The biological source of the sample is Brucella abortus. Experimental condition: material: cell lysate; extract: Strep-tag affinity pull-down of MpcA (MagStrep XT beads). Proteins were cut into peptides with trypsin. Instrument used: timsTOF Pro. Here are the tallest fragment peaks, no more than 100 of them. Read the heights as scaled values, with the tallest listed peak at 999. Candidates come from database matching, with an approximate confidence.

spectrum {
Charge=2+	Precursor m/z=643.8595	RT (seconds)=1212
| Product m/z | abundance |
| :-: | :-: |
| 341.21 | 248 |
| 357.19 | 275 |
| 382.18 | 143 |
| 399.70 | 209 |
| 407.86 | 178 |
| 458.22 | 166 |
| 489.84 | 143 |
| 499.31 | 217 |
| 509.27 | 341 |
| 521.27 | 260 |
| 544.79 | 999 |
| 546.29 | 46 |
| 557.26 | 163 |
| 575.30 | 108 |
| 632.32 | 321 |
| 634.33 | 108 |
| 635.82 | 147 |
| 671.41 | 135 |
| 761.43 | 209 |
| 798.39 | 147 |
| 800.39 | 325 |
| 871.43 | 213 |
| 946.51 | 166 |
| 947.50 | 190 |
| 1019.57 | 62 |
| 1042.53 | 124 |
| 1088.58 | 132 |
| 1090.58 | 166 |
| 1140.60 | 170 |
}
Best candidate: VVAAWKGEEAVK
Estimated probability: 99%
Modified residues: none
Molecular formula: C59H95N15O17
Monoisotopic mass: 1285.7030 Da
Cleavages seen: 7 of 11
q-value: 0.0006
Organism: Brucella abortus
Precursor neutral mass: 1285.704 Da
Order not fixed by the main ion series: W5-K6, E8-A10
Fragment annotation: 575.30 is y(5), 632.32 is y(6), 946.51 is y(8), 509.27 is y(9)++, 1088.58 is y(10), 544.79 is y(10)++, 341.21 is b(4), 521.27 is b(10)++, 1140.60 is b(11)